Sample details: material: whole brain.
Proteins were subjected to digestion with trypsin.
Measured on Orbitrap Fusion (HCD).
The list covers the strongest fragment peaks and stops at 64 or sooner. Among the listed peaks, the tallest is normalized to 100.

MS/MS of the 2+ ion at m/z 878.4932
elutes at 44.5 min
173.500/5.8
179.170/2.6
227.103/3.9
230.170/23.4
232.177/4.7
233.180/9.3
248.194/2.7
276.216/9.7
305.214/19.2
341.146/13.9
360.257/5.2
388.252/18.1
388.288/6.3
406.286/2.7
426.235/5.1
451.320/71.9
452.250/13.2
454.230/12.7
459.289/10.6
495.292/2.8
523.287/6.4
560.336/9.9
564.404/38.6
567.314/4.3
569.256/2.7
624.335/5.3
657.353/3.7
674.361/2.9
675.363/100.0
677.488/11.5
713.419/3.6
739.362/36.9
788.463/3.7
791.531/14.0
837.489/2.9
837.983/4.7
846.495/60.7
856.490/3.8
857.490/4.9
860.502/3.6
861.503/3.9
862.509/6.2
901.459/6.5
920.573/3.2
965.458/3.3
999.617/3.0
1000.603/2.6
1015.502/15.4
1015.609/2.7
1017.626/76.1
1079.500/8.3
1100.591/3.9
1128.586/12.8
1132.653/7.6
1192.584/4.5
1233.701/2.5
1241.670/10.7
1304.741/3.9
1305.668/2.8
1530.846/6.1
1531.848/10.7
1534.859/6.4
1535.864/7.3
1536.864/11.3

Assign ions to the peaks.
ion	m/z
b4-CH4SO	675.363
y6	1017.626
y1	451.320
p-CH4SO^2	846.495
y2	564.404
b4	739.362
tag ion	305.214
b7-CH4SO	1015.502
y4	791.531
int. PEN	341.146
b1	452.250
b8-CH4SO	1128.586
int. PENI	454.230
y3	677.488
b9-CH4SO	1241.670
b2-CH4SO	459.289
b3-CH4SO	560.336
b7	1079.500
y7	1132.653
b6-CH4SO	901.459
b2	523.287
b3	624.335
b8	1192.584
int. PENII	567.314
y9	1304.741
int. PE	227.103
b6	965.458
y5	920.573
y6-H2O	999.617
a2	495.292
b9	1305.668
y6-NH3	1000.603
y8	1233.701

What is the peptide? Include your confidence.
[TMTpro]-M[Oxidation]ATDPENIIK[TMTpro], 99%

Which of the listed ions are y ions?
y1, y2, y3, y4, y5, y6, y7, y8 and y9.

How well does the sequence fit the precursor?
Error -0.9 ppm vs. calculated m/z 878.4940.

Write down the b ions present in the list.
b1, b2, b3, b4, b6, b7, b8 and b9.

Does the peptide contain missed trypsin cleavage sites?
No, none.